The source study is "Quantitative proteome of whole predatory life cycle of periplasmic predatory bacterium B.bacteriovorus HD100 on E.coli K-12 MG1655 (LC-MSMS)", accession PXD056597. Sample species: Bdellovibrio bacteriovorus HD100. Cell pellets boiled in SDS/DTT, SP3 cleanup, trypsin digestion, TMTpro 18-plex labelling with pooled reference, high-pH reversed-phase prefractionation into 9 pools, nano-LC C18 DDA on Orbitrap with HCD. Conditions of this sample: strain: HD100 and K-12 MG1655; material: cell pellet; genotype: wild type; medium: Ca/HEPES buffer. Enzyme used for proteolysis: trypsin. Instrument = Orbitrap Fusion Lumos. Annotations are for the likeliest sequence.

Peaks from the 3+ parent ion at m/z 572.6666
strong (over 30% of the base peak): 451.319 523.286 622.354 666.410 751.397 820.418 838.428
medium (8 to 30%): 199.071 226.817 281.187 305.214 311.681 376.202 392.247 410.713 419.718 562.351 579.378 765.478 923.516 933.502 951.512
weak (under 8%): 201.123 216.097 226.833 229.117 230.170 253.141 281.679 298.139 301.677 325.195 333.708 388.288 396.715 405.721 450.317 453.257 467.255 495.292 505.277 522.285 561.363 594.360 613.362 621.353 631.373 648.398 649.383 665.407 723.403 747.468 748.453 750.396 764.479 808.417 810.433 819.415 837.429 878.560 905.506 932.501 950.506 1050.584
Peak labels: int SL = 201.123, int SQ = 216.097, int VE = 229.117, y2-NH3^2 = 281.679, whole tag = 305.214, y3-NH3^2 = 325.195, y3^2 = 333.708, b1 = 392.247, y1 = 451.319, a2 = 495.292, b2-H2O = 505.277, b2 = 523.286, y2-H2O = 561.363, y2-NH3 = 562.351, y2 = 579.378, a3 = 594.360, b3 = 622.354, y3-H2O = 648.398, y3-NH3 = 649.383, y3 = 666.410, a4 = 723.403, y4-H2O = 747.468, y4-NH3 = 748.453, b4 = 751.397, y4 = 765.478, a5 = 810.433, b5-H2O = 820.418, b5 = 838.428, y5 = 878.560, a6 = 923.516, b6-H2O = 933.502, b6 = 951.512, b7 = 1050.584
Leading candidate: (tmtpro)-SMVESLVSQK(tmtpro) (99%)
Precursor mass error: -0.3 ppm; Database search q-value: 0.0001; Protein match: Cysteine--tRNA ligase (cysS, Q6MKR7); Protein positions: 123-132; Taxon: Bdellovibrio bacteriovorus; Precursor neutral mass: 1714.978 Da; Stretches of unproven order: none